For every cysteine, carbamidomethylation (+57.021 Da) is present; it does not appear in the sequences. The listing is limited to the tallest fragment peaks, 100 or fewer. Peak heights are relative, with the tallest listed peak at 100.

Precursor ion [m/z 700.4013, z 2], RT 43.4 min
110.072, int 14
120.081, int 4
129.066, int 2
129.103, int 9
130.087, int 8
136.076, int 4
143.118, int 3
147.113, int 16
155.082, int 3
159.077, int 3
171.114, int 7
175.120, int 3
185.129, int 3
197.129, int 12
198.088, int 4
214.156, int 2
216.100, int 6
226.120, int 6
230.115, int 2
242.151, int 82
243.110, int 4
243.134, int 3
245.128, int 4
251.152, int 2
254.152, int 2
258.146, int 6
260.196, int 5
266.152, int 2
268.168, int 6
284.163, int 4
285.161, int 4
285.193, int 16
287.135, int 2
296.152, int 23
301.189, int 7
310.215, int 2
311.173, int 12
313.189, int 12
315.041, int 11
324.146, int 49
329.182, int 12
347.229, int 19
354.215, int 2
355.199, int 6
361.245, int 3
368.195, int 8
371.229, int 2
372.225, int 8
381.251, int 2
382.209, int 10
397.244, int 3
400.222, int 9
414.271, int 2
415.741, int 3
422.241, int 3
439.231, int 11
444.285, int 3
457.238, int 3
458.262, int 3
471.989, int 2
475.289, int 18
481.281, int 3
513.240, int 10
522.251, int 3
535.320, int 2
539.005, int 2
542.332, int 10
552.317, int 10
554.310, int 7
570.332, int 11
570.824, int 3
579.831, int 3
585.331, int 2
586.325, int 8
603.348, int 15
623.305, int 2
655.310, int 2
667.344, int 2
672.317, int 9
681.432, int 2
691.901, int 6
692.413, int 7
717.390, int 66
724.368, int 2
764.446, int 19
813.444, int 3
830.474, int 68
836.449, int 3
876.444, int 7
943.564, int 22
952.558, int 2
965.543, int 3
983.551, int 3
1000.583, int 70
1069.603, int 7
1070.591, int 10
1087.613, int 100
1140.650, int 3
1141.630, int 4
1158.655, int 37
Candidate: AGLASGLLNQQSLK (almost certain)
Modified residues: none; Theoretical neutral mass: 1398.7831 Da; Error: +3.5 ppm; Cleavages seen: 12 of 13; Organism: Homo sapiens
Peaks accounted for:
b2: 129.07
y1-H2O: 129.10
y1-NH3: 130.09
internal GL-CO: 143.12
y1: 147.11
internal AS: 159.08
internal GL: 171.11
internal LA: 185.13
internal QS-H2O: 198.09
a3: 214.16
internal QS: 216.10
b3: 242.15
internal NQ: 243.11
internal SGL: 258.15
y2: 260.20
a4: 285.19
internal QSL-H2O: 311.17
b4: 313.19
internal QSL: 329.18
y3: 347.23
internal SGLL: 371.23
a5: 372.23
b5-H2O: 382.21
b5: 400.22
y7++: 415.74
b6-H2O: 439.23
b6: 457.24
y4-NH3: 458.26
y4: 475.29
a7: 542.33
b7-H2O: 552.32
b7: 570.33
y11-H2O++: 570.82
y11++: 579.83
y5-H2O: 585.33
y5-NH3: 586.33
y5: 603.35
y6: 717.39
y7-NH3: 813.44
y7: 830.47
y8: 943.56
y9-NH3: 983.55
y9: 1000.58
y10-H2O: 1069.60
y10-NH3: 1070.59
y10: 1087.61
y11-H2O: 1140.65
y11-NH3: 1141.63
y11: 1158.66

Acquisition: This sample is of Homo sapiens origin. Fragmentation: HCD.